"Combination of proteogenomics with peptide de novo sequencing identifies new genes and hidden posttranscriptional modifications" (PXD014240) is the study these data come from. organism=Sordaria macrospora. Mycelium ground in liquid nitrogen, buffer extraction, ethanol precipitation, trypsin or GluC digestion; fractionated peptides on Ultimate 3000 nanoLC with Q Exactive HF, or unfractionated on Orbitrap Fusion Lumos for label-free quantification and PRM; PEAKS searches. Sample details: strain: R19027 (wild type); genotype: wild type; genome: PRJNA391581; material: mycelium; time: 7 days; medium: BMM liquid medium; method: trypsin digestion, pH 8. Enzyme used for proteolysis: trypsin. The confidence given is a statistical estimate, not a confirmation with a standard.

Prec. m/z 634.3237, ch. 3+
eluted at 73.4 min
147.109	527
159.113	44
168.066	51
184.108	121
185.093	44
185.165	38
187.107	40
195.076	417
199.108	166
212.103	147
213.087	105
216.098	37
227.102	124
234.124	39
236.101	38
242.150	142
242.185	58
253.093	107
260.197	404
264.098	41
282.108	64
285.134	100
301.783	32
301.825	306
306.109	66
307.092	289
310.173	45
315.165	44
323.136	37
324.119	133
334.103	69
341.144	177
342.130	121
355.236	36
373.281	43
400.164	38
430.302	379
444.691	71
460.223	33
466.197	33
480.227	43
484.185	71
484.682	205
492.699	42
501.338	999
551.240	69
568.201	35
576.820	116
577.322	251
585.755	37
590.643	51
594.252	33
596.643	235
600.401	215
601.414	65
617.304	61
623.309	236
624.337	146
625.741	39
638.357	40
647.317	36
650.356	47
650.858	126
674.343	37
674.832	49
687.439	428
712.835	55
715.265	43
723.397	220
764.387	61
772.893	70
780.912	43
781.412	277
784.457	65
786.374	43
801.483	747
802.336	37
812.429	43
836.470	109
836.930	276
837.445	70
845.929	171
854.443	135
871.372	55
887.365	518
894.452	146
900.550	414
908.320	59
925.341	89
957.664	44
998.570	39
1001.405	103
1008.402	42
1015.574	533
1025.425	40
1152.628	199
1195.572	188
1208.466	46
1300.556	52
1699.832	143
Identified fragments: 260.20 y2 +LK, 373.28 y3 +L, 430.30 y4 +G, 501.34 y5 +A, 600.40 y6 +V, 687.44 y7 +S, 801.48 y8 +N, 900.55 y9 +V, 1015.57 y10 +D, 1152.63 y11 +H, 576.82 y11++, 650.36 y12++ +F, 780.91 y14++ +NF, 212.10 b2 +NP, 341.14 b3 +E, 1001.41 b8, 242.19 y2-H2O, 784.46 y8-NH3, 195.08 b2-NH3, 323.14 b3-H2O, 324.12 b3-NH3, 492.70 b8-NH3++, 184.11 a2, 159.11 int. SV-CO, 187.11 int. SV, 199.11 int. PE-CO, 227.10 int. PE, 242.15 int. AGL, 253.09 int. HD, 285.13 int. FH, 315.17 int. SVAG, 355.24 int. AGLL, 400.16 int. FHD
Best hit: NPENFFHDVNSVAGLLK, 99%
Formula: C86H129N23O26; Protein match: RhoGAP group protein (SMACR_01245, A0A8S8ZDK2); Organism: Sordaria macrospora; Observed mass: 1899.949 Da; Residues whose order the peaks leave open: N1-P2, N4-F5, L16-K17